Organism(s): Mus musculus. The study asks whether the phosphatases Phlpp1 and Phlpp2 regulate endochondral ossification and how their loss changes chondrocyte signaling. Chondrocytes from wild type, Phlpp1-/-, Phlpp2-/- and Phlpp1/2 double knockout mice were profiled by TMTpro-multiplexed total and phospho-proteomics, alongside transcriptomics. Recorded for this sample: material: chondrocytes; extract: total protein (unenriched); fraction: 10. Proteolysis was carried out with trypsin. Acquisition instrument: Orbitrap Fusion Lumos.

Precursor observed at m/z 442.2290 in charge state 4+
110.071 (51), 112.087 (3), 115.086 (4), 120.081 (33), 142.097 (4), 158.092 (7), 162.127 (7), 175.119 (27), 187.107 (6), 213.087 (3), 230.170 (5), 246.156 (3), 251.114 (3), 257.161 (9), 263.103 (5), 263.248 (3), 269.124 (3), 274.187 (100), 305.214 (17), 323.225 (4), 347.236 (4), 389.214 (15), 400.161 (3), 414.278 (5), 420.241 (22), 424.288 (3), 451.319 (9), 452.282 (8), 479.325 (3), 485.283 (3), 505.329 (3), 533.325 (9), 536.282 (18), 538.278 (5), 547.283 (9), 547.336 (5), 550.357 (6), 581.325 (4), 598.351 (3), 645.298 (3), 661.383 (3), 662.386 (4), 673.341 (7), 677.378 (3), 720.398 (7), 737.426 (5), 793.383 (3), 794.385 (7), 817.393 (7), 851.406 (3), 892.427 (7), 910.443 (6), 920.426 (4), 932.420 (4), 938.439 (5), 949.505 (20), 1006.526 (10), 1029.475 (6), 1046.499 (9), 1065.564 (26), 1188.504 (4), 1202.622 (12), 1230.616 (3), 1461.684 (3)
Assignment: (tmtpro)-FERPDGSHFDVR
Reliability: very strong, 99%
Other candidates: nothing close
Mods: a TMTpro tag on the N-terminus
Chemical formula: C72[13C]7H117N21[15N]2O23
Mass error: +0.0 ppm
Bonds covered: 11 of 11
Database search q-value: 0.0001
Source protein: Polymerase delta-interacting protein 2 (Poldip2, Q91VA6)
Protein positions: 336-347
Fragment matches: 110.071 (H immonium) | 112.087 (R-NH3 immonium) | 120.081 (F immonium) | 158.092 (y1-NH3) | 175.119 (y1) | 213.087 (internal-PD) | 257.161 (y2-NH3) | 263.103 (internal-FD) | 274.187 (y2) | 305.214 (tag ion) | 389.214 (y3) | 400.161 (internal-HFD) | 424.288 (a1) | 452.282 (b1) | 536.282 (y4) | 538.278 (b7-H2O^2+) | 547.283 (b7^2+) | 581.325 (b2) | 673.341 (y5) | 720.398 (b3-NH3) | 737.426 (b3) | 817.393 (y7) | 932.420 (y8) | 949.505 (b5) | 1006.526 (b6) | 1029.475 (y9) | 1202.622 (a8) | 1230.616 (b8)